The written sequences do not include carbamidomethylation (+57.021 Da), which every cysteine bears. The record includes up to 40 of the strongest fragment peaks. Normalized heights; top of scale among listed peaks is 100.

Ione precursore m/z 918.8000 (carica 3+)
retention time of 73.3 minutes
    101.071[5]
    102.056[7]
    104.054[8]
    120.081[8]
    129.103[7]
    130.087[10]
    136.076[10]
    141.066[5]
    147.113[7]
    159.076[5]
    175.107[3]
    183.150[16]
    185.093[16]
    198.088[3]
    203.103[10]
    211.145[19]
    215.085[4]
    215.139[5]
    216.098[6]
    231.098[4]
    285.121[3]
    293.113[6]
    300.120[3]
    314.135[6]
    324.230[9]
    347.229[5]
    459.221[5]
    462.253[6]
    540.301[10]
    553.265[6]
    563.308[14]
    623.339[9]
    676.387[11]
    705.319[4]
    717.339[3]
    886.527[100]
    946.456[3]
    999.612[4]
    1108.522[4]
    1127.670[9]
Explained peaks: 886.527 -> y8 | 211.145 -> internal-IP | 183.150 -> internal-IP-CO | 185.093 -> b2-H2O | 563.308 -> y5 | 676.387 -> y6 | 130.087 -> y1-NH3 | 136.076 -> immonium Y | 203.103 -> b2 | 540.301 -> internal-PLITD | 324.230 -> internal-IPL | 1127.670 -> y11 | 104.054 -> immonium M | 129.103 -> y1-H2O | 147.113 -> y1 | 102.056 -> immonium E | 293.113 -> internal-YE | 314.135 -> b3-H2O | 462.253 -> y4 | 216.098 -> internal-GTG | 159.076 -> internal-GT | 347.229 -> y3 | 215.139 -> internal-IT | 101.071 -> immonium Q | 141.066 -> internal-GT-H2O | 999.612 -> y9 | 231.098 -> internal-TE | 1108.522 -> b10 | 198.088 -> internal-GTG-H2O | 175.107 -> a2 | 717.339 -> b7
Ranking:
* TTESGLQYEVMTEGTGAIPLITDTVK (prob. 90%)
Calculated mass: 2753.3681 Da
Precursor error: +3.7 ppm
Share of listed intensity explained: 88%
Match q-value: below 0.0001
From protein: Peptidyl-prolyl cis-trans isomerase (HMPREF9195_00806, A0AA87TFA8)
Protein positions: 138-163
Neutral mass: 2753.378 Da

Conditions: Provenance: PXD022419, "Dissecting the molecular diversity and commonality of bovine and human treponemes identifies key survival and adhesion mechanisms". Conditions of this sample: material: cell pellet. enzyme=trypsin. For these measurements the instrument was Q Exactive.